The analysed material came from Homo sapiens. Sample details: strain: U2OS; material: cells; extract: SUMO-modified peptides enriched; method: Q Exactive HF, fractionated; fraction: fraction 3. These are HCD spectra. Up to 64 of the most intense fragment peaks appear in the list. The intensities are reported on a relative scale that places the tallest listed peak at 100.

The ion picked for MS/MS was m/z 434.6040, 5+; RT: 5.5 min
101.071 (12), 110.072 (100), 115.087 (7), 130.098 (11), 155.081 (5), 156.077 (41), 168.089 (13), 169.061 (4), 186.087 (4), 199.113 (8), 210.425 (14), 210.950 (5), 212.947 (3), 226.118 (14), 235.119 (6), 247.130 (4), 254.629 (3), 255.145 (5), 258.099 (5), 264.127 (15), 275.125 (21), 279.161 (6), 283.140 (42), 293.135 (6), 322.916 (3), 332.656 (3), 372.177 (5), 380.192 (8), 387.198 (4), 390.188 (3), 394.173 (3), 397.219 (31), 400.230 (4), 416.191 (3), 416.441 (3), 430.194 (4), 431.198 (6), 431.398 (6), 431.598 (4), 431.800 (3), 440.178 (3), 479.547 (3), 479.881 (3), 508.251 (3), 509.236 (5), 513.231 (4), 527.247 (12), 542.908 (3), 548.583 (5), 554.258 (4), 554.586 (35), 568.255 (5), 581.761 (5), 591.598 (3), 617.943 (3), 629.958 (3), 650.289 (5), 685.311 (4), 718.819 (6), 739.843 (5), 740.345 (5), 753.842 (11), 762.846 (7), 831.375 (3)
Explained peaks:
y(1)	156.077
y(2)	293.135
y(3)	430.194
y(4)	527.247
y(4)^2	264.127
y(5)^2	332.656
y(8)^2	513.231
y(9)^2	581.761
y(10)^2	650.289
y(11)^2	718.819
y(11)^3	479.547
y(13)^2	831.375
y(13)^3	554.586
b(2)	155.081
b(3)	283.140
b(4)	380.192
b(5)	508.251
y(2)-18	275.125
y(4)-18	509.236
a(3)	255.145
parent-17^5	431.198
int. GQ	186.087
int. QP	226.118
int. HP	235.119
int. HHP	372.177
imm. Q	101.071
imm. H	110.072
parent-17^5 isotope	431.398
parent-17^5 2nd isotope	431.598
parent-17^5 3rd isotope	431.800
y(11)^3 isotope	479.881
Candidate sequences:
- PGQPQPQHHHSHHHPHHH [99%]
Formula: C94H125N39O23; Precursor mass error: +1.2 ppm; Intensity explained: 66%; Backbone bonds with an ion: 13 of 17; Protein match: FMR1-interacting protein NUFIP2 (NUFIP2, Q7Z417); Protein positions: 5-22; Precursor neutral mass: 2167.984 Da